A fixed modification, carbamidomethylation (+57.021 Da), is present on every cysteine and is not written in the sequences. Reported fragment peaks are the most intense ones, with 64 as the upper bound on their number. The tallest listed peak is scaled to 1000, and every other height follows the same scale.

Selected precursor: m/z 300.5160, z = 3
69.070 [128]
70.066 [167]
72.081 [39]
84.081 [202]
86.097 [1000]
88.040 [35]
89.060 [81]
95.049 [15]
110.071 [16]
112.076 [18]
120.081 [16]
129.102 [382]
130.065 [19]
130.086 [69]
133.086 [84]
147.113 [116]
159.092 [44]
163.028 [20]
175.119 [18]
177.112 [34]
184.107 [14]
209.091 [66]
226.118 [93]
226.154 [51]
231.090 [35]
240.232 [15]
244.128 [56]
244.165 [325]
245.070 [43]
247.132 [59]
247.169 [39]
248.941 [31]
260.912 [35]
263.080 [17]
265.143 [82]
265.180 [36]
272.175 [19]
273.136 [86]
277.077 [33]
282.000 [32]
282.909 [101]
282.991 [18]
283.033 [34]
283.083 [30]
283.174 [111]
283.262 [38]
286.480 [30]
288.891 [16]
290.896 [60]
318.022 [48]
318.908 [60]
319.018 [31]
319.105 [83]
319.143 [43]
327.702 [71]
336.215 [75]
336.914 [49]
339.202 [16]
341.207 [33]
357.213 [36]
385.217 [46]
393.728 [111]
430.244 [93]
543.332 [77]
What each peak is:
147.11 y1
244.17 y2
430.24 y3
543.33 y4
336.22 y5++
393.73 y6++
357.21 b3
129.10 y1-H2O
130.09 y1-NH3
226.15 y2-H2O
327.70 y5-NH3++
385.22 y6-NH3++
339.20 b3-H2O
244.13 DK internal
70.07 imm. P
84.08 imm. K-NH3
86.10 imm. L/I
88.04 imm. D
159.09 imm. W
Matches:
  IDKIWPK, probability 50%
  LDKIWPK, probability 50%
Observed mass: 898.526 Da

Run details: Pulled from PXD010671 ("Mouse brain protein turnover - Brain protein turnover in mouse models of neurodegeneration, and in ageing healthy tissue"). The sample material stems from Mus musculus. Conditions of this sample: medium: heavy lysine (13C6-lysine) diet. Peptides were produced with trypsin as the protease. The instrument in this experiment was Q Exactive; ions were fragmented by HCD.